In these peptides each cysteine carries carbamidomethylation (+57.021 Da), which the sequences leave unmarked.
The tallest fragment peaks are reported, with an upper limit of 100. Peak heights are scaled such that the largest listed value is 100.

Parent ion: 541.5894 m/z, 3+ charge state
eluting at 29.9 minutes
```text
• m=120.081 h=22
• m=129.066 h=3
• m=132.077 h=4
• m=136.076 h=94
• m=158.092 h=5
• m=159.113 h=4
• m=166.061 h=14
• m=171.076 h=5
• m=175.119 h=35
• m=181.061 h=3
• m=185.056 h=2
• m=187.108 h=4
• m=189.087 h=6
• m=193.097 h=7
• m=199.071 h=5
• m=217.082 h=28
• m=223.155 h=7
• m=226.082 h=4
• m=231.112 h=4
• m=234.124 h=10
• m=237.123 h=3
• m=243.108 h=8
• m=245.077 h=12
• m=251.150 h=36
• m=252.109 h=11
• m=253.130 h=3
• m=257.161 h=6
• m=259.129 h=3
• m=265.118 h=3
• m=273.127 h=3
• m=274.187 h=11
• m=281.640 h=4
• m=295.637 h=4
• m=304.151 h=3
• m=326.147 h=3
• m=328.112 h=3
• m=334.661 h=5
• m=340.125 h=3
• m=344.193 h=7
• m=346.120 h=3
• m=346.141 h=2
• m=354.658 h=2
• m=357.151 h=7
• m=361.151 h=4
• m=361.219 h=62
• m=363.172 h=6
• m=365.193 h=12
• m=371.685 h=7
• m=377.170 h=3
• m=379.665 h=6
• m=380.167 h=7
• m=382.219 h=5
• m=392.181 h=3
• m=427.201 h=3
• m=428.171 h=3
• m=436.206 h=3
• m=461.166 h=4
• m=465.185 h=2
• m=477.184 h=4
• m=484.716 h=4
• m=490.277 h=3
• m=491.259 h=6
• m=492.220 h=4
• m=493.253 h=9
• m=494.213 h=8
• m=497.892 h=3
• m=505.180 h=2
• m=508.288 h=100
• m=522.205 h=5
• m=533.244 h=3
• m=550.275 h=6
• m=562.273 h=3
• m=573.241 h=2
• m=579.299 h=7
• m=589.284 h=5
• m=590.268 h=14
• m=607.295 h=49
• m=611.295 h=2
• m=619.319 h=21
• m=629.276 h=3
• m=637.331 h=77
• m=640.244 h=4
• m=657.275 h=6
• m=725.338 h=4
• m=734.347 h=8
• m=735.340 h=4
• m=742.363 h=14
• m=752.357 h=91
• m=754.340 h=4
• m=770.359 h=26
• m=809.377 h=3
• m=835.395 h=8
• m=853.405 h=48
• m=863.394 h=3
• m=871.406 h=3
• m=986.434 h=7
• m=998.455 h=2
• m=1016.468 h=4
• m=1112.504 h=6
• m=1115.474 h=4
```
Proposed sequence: IHNQGGYTDEFSVR (confidence 99%)
PTMs: none | Calculated mass: 1621.7485 Da | Mass error: -1.3 ppm | Matched intensity: 83% | Bonds covered: 12 of 13 | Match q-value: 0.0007 | Order not shown by the fragments: I1-H2
Fragment annotation:
  120.081 imm. F
  136.076 imm. Y
  158.092 y1-17
  159.113 internal-SV-28
  175.119 y1
  187.108 internal-SV
  189.087 internal-TD-28
  199.071 internal-TD-18
  217.082 internal-TD
  223.155 a2
  237.123 internal-YT-28
  243.108 internal-NQ
  245.077 internal-DE
  251.150 b2
  252.109 internal-HN
  257.161 y2-17
  265.118 internal-YT
  274.187 y2
  295.637 b6-17^2
  304.151 b6^2
  344.193 y3-17
  357.151 internal-NQGG
  361.219 y3
  365.193 b3
  377.170 b7-17^2
  380.167 internal-HNQ
  436.206 b8^2
  484.716 b9-18^2
  490.277 y4-18
  491.259 y4-17
  493.253 b4
  508.288 y4
  533.244 b5-17
  550.275 b5
  579.299 a6
  589.284 b6-18
  590.268 b6-17
  607.295 b6
  619.319 y5-18
  637.331 y5
  734.347 y6-18
  742.363 a7
  752.357 y6
  770.359 b7
  835.395 y7-18
  853.405 y7
  871.406 b8
  986.434 b9
  998.455 y8-18
  1016.468 y8
  1112.504 y10-18
  1115.474 b10

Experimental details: Proteins were subjected to digestion with trypsin. The instrument was Orbitrap Fusion.